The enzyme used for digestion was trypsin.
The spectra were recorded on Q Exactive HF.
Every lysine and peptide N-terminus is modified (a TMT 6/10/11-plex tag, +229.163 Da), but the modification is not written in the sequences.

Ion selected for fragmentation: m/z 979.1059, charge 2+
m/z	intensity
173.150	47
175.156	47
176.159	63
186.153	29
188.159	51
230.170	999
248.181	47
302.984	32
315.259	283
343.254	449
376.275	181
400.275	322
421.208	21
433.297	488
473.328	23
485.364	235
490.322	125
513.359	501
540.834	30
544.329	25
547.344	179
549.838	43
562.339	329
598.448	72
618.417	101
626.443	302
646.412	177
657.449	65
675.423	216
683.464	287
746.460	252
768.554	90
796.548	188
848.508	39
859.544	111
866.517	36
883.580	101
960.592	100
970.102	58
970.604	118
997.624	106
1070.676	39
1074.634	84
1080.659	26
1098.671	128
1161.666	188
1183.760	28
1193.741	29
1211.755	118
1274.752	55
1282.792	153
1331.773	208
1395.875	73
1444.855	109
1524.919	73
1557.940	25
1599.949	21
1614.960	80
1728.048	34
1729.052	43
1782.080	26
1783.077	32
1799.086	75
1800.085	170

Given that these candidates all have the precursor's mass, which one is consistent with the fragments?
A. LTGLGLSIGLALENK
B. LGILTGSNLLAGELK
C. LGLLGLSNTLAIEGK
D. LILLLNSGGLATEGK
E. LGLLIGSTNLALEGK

Option C. For the b and y ions, the match counts are 4 for A, 15 for B, 27 for C, 7 for D and 23 for E.

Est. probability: 99%
Assigned peaks: 376.275 y1 | 433.297 y2 | 562.339 y3 | 675.423 y4 | 746.460 y5 | 859.544 y6 | 960.592 y7 | 1074.634 y8 | 1161.666 y9 | 1274.752 y10 | 1331.773 y11 | 1444.855 y12 | 1557.940 y13 | 1614.960 y14 | 343.254 b1 | 400.275 b2 | 513.359 b3 | 626.443 b4 | 683.464 b5 | 796.548 b6 | 883.580 b7 | 997.624 b8 | 1098.671 b9 | 1211.755 b10 | 1282.792 b11 | 1395.875 b12 | 1524.919 b13 | 544.329 y3-H2O | 1080.659 b9-H2O | 1193.741 b10-H2O | 315.259 a1 | 485.364 a3 | 598.448 a4 | 768.554 a6 | 1070.676 a9 | 1183.760 a10 | 970.102 prec-H2O²⁺ | 230.170 whole tag | 970.604 prec-H2O²⁺ isotope